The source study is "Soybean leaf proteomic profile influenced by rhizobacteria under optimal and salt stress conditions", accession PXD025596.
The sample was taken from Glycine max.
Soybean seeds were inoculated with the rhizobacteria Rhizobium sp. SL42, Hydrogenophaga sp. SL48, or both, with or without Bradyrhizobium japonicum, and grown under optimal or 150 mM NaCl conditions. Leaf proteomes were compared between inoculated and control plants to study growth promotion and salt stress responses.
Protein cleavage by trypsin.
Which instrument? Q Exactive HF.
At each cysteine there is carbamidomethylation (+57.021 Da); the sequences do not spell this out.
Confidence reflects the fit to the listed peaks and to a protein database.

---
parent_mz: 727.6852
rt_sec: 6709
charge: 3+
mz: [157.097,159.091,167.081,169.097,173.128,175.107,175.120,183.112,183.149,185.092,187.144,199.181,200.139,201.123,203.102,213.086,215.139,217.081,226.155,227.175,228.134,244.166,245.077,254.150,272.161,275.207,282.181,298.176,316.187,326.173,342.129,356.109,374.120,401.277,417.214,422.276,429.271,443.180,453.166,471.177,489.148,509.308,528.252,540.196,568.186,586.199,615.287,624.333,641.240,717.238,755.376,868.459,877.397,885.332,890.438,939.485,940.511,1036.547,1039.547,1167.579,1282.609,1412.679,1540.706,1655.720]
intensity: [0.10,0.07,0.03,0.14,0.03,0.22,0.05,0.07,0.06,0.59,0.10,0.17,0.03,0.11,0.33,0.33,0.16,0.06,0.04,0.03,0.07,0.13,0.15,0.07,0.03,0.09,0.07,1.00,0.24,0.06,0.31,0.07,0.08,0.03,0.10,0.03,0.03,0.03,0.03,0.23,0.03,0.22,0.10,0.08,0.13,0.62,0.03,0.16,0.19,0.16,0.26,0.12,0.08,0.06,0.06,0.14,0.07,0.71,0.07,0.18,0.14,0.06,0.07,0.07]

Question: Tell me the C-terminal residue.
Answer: Lysine, K.

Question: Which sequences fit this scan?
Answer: TTILPDEEDMPAIMDSFKK (near certain)

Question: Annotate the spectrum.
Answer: [(169.10, "internal PA"), (175.11, "a2"), (185.09, "b2-H2O"), (187.14, "internal TI-CO"), (199.18, "internal IL-CO"), (203.10, "b2"), (213.09, "internal PD"), (215.14, "internal TI"), (217.08, "internal DE-CO"), (227.18, "internal IL"), (245.08, "internal DE"), (275.21, "y2"), (282.18, "internal PAI"), (298.18, "b3-H2O"), (316.19, "b3"), (326.17, "internal LPD"), (342.13, "internal PDE"), (356.11, "internal DEE-H2O"), (374.12, "internal DEE"), (401.28, "a4"), (422.28, "y3"), (429.27, "b4"), (489.15, "internal DEED"), (509.31, "y4"), (528.25, "internal PAIMD"), (586.20, "internal PDEED"), (624.33, "y5"), (717.24, "internal PDEEDM"), (755.38, "y6"), (868.46, "y7"), (939.49, "y8"), (1036.55, "y9"), (1167.58, "y10"), (1282.61, "y11"), (1540.71, "y13"), (1655.72, "y14")]